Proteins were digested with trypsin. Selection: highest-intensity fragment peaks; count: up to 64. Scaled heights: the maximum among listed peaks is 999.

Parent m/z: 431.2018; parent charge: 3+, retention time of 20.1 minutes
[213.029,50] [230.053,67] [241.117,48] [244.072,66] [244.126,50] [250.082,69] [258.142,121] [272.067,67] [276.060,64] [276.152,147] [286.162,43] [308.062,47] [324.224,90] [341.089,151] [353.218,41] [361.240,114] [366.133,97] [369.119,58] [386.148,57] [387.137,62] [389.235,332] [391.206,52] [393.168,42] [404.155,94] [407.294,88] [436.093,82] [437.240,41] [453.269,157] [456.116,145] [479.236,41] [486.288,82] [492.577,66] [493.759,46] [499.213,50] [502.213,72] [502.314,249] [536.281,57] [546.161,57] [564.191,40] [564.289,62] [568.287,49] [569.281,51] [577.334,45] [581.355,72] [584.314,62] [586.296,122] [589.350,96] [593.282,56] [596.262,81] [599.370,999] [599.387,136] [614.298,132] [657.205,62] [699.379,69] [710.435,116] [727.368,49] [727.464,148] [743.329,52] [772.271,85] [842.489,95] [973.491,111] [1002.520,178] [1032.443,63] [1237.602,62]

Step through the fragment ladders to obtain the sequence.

Converting the precursor at m/z 431.2018 (3+) to neutral mass gives 1290.584 Da.

Series: y; read from: C-terminus; start: water plus a proton (19.018):
y2 276.152: +257.134 = possibly A + W, or E + K, or R + T
y3 389.235: +113.083 = L/I
y4 502.314: +113.079 = L/I
y5 599.370: +97.056 = P
y6 727.464: +128.094 = K
y7 842.489: +115.025 = D
y8 1002.520: +160.031 = C(+57.02)
How far from the last y ion to MH+? 289.07 = possibly C(+57.02) + E

Reading, N- to C-terminus: [289.07 Da]C(cam)DKPLL[257.134 Da] (unresolved stretches are given as masses). L = Leu or Ile.

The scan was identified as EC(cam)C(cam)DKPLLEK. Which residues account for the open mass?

EC(cam) weighs 289.073, for the gap of 289.07.
EK weighs 257.138, for the gap of 257.134.
Total: 1290.595 Da calculated, 1290.584 Da from the precursor.

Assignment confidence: 0.99
Fragment assignments:
ion	m/z
DK internal	244.126
y_2-H2O	258.142
b_2-H2O	272.067
C(cam)D internal	276.060
y_2	276.152
PLL internal	324.224
y_3	389.235
C(cam)DK internal	404.155
C(cam)C(cam)D internal	436.093
PLLE internal	453.269
y_4	502.314
y_5-H2O	581.355
y_5	599.370
y_6-NH3	710.435
y_6	727.464
b_6-H2O	772.271
y_7	842.489
y_8	1002.520